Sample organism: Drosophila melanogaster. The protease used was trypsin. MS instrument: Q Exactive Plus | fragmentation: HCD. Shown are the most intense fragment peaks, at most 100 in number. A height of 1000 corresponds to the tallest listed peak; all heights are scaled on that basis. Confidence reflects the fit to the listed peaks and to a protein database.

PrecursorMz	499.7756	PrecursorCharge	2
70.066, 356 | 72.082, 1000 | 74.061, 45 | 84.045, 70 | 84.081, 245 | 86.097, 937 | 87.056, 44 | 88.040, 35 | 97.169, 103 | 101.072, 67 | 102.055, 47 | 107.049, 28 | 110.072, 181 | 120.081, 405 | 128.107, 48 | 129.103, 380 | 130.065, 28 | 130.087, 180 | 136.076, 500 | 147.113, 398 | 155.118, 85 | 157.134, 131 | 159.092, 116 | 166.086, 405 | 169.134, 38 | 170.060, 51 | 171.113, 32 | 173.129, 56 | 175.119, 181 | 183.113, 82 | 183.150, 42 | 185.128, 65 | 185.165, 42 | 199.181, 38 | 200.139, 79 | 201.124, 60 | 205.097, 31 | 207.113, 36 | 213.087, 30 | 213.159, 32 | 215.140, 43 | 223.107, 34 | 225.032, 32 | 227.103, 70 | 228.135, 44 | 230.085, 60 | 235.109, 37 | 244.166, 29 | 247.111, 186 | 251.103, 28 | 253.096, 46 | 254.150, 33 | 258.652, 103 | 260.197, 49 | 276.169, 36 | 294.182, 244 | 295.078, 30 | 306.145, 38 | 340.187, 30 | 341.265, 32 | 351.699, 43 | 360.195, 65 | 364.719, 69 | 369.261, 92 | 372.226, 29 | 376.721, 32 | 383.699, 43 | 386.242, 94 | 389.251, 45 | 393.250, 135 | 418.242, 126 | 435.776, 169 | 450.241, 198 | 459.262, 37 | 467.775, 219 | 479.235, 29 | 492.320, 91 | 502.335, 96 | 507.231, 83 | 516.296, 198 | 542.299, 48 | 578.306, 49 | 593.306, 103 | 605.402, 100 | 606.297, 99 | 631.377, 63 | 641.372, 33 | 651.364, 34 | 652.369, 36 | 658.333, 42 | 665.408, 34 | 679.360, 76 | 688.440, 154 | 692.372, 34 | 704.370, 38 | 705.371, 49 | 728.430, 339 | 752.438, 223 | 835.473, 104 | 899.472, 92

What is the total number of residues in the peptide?
The peptide is 8 residues long.

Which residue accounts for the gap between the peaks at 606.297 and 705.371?
The spacing of 99.074 matches valine (V), whose residue mass is 99.068.

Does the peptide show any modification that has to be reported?
Yes, it has oxidation on M2 and oxidation on M3.

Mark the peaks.
y1 = 147.113, y2 = 294.182, y3 = 393.250, y4 = 492.320, y5 = 605.402, y6 = 752.438, y6++ = 376.721, y7 = 899.472, y7++ = 450.241, b2 = 247.111, b4 = 507.231, b5 = 606.297, b6 = 705.371, y1-H2O = 129.103, y1-NH3 = 130.087, y2-H2O = 276.169, y6-CH4SO = 688.440, y7-CH4SO = 835.473, y7-CH4SO++ = 418.242, b2-CH4SO = 183.113, b5-CH4SO = 542.299, b6-CH4SO = 641.372, a4 = 479.235, a5 = 578.306, precursor-CH4SO++ = 467.775, internal-M[+15.9949]LV = 360.195, internal-M[+15.9949]LVV = 459.262, immonium V = 72.082, immonium K-NH3 = 84.081, immonium L/I = 86.097, immonium F = 120.081

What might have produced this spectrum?
VM[+15.9949]M[+15.9949]LVVFK (99%)

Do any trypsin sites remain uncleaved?
Missed sites: 0.

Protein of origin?
AT25231p (Strip, Q8IRD5), residues 711 to 718.

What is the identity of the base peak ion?
Peak m/z 72.082 -> immonium V: the immonium ion of valine.